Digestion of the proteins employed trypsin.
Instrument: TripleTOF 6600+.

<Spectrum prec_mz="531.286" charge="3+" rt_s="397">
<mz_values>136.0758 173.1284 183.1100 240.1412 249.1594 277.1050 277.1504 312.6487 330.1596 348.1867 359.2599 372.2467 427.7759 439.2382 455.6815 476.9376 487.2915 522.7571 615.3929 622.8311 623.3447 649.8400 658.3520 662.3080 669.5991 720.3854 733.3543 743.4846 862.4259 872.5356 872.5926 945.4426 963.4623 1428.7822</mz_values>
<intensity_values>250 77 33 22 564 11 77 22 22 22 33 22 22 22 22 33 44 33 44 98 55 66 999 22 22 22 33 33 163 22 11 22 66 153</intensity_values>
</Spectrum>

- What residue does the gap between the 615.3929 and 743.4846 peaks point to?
  A residue mass of 128.0950, that of lysine (K), matches the observed gap of 128.0917.

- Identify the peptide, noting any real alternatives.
  YLANEEEKKQALR
ID confidence: 99%
Could also be: nothing close

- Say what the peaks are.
  y_4 (487.2915), y_5 (615.3929), y_6 (743.4846), y_6++ (372.2467), y_7 (872.5356), y_10++ (622.8311), y_11++ (658.3520), y_11+++ (439.2382), y_12 (1428.7822), b_2 (277.1504), b_3 (348.1867), y_11-NH3++ (649.8400), a_2 (249.1594), imm. Y (136.0758)